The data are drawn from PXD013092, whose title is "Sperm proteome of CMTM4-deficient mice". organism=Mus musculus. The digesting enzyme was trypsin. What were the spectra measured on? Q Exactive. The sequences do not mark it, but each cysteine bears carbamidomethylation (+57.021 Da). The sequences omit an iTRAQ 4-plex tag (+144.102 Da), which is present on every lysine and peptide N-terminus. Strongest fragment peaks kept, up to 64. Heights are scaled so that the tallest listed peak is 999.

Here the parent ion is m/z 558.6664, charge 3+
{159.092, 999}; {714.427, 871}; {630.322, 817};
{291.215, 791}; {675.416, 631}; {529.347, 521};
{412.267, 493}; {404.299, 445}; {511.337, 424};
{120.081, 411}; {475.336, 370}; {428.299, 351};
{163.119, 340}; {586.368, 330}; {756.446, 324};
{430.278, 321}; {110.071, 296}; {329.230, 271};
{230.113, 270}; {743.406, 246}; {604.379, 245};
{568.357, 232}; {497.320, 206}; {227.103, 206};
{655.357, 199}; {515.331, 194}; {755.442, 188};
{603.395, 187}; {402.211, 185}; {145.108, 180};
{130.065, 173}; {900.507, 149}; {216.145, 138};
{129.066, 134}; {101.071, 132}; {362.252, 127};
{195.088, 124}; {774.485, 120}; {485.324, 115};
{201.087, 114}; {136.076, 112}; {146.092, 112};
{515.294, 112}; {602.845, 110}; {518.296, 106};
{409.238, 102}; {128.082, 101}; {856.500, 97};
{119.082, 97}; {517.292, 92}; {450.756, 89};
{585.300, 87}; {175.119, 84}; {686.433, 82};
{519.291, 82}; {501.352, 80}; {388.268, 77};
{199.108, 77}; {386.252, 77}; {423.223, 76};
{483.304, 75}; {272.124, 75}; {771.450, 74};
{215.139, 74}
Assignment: ALVSAQWVAEALK (prob. 99%)
Mods: only the fixed ones; Molecular formula: C72[13C]6H128N18[15N]2O20; Mass error: +1.1 ppm; Intensity explained: 46%; Backbone bonds with an ion: 12 of 12; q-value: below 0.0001; Protein: 3-mercaptopyruvate sulfurtransferase (Mpst, Q99J99); Residues: 9-21; Residues whose order the peaks leave open: none
Peak labels: 159.092 is Imm-W | 714.427 is b6 | 291.215 is y1 | 675.416 is y5 | 404.299 is y2 | 475.336 is y3 | 428.299 is b3 | 586.368 is b5 | 329.230 is b2 | 604.379 is y4 | 568.357 is b5-H2O | 497.320 is b4-H2O | 515.331 is b4 | 145.108 is cleaved tag | 900.507 is b7 | 216.145 is b1 | 101.071 is Imm-Q | 774.485 is y6 | 201.087 is int. AE | 686.433 is a6 | 272.124 is int. AEA